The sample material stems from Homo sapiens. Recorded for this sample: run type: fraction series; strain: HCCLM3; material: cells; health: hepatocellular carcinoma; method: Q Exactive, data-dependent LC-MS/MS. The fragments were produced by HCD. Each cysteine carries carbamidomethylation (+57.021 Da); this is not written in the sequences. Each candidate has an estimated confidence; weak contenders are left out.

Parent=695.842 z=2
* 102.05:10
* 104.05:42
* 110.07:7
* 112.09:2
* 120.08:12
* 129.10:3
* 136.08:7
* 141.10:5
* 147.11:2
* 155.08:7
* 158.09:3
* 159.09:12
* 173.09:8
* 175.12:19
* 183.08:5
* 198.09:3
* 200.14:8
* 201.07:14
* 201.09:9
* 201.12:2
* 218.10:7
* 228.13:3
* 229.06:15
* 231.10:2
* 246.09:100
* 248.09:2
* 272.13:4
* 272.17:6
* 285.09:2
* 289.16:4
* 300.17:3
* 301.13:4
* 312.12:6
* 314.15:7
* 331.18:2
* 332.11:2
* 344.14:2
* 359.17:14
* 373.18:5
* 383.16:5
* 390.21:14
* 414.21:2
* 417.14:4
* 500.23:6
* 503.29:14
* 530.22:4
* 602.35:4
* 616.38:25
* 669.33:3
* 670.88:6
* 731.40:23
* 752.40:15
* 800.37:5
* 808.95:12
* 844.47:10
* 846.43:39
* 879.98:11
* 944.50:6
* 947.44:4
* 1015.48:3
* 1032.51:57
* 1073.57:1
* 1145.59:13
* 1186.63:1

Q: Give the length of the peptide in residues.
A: A total of 11 residues.

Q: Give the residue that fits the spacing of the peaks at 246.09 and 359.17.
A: The gap equals 113.08 and corresponds to leucine or isoleucine (L/I), which has a residue mass of 113.08.

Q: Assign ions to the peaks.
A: {"175.12": "y1 +R", "289.16": "y2 +N", "390.21": "y3 +T", "503.29": "y4 +I", "616.38": "y5 +I", "731.40": "y6 +D", "846.43": "y7 +D", "1032.51": "y8 +W", "1145.59": "y9 +I", "246.09": "b2 +MN", "359.17": "b3 +I", "158.09": "y1-NH3", "373.18": "y3-NH3", "1015.48": "y8-NH3", "229.06": "b2-NH3", "218.10": "a2", "331.18": "a3", "200.14": "int(NI-CO)", "228.13": "int(NI)", "272.17": "int(IW-CO)", "300.17": "int(IW)", "344.14": "int(DDI)", "414.21": "int(NIW)", "417.14": "int(WDD)", "530.22": "int(IWDD)", "104.05": "imm(M)", "112.09": "imm(R-NH3)", "159.09": "imm(W)"}

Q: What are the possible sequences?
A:
1. MNIWDDIITNR (0.99)

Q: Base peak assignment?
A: The ion b2 accounts for m/z 246.09: the first 2 residues (MN), charge 1+.

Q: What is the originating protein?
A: DNA-dependent protein kinase catalytic subunit (PRKDC, P78527), residues 3176 to 3186.